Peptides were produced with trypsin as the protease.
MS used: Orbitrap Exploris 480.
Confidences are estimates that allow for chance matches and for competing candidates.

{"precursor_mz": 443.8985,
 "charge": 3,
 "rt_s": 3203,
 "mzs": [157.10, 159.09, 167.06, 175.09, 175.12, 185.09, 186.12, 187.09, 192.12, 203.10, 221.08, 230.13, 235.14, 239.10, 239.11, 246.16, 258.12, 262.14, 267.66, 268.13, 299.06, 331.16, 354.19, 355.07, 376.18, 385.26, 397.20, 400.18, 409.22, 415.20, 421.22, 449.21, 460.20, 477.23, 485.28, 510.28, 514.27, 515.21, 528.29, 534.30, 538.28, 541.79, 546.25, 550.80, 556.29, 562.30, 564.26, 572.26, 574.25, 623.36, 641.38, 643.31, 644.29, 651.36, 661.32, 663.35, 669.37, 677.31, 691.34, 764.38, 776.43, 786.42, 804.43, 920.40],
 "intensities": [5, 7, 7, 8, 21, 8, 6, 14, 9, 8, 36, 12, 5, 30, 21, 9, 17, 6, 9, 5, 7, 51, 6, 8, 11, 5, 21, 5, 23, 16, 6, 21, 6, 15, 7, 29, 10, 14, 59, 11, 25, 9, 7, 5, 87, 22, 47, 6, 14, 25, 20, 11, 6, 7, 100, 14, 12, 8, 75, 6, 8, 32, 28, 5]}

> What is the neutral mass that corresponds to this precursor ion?
A neutral mass of 1328.674 Da follows from (m/z − 1.00728) × 3.

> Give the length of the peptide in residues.
Residues: 12.

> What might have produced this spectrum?
HTLGFLPSTNDK - high

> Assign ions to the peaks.
b2 at 239.11; y2 at 262.14; y6++ at 331.16; y3 at 376.18; int(PSTN) at 400.18; b4 at 409.22; y4-NH3 at 460.20; y4 at 477.23; int(PSTND) at 515.21; a5 at 528.29; b5-H2O at 538.28; y5-H2O at 546.25; b5 at 556.29; y5 at 564.26; a6 at 641.38; y6-H2O at 643.31; y6-NH3 at 644.29; b6-H2O at 651.36; y6 at 661.32; b6 at 669.37